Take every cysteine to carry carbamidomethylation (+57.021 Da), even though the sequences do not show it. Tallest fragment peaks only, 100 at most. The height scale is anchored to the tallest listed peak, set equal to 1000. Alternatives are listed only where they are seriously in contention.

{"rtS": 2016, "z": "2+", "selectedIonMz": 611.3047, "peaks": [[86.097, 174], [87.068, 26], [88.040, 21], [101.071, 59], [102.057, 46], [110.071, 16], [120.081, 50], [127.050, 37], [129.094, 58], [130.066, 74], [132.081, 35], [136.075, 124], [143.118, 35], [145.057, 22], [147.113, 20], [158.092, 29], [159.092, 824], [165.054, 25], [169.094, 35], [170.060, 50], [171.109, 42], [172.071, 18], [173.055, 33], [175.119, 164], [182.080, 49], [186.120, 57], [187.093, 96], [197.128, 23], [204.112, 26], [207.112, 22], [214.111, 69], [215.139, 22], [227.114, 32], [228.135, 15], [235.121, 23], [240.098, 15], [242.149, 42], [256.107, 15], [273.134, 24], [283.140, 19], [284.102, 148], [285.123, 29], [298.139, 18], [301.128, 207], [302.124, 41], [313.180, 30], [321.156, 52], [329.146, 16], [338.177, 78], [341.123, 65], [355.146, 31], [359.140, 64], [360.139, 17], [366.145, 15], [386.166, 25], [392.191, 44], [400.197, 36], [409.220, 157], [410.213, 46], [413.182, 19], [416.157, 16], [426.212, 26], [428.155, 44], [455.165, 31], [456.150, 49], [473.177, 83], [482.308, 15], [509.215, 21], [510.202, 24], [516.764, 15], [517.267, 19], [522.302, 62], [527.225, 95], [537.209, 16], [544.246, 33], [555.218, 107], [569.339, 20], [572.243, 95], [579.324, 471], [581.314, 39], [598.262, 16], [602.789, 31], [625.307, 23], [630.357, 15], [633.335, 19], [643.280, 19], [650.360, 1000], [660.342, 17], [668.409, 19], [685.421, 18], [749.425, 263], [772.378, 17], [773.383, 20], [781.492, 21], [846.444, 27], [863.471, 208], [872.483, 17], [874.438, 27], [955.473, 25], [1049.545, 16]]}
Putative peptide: GDWNVAGIAYR
Match confidence: 99%
PTMs: none | Calculated monoisotopic mass: 1220.5938 Da | Matched intensity: 68%
Ions assigned:
y6: 650.360
immonium W: 159.092
y5: 579.324
y7: 749.425
y8: 863.471
int WN: 301.128
immonium L/I: 86.097
y1: 175.119
y3: 409.220
immonium Y: 136.075
b5-NH3: 555.218
b5: 572.243
b4: 473.177
y2: 338.177
b3-H2O: 341.123
y4: 522.302
y2-NH3: 321.156
b4-NH3: 456.150
y3-NH3: 392.191
int AGI: 242.149
int WNV: 400.197
a5: 544.246
b2: 173.055
b4-H2O: 455.165
precursor-NH3++: 602.789
y1-NH3: 158.092
y8-NH3: 846.444
int WN-CO: 273.134
immonium D: 88.040
y9-NH3++ isotope: 517.267
y6-NH3: 633.335
b6: 643.280
int DWN: 416.157
y9: 1049.545
y9-NH3++: 516.764
int VAG: 228.135

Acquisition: The sample under study is from Musa AAB Group. Sample conditions: material: fruit pulp; extract: phenol extraction, ammonium acetate precipitation, tryptic digest. Enzyme used for proteolysis: trypsin. The spectra were recorded on Q Exactive.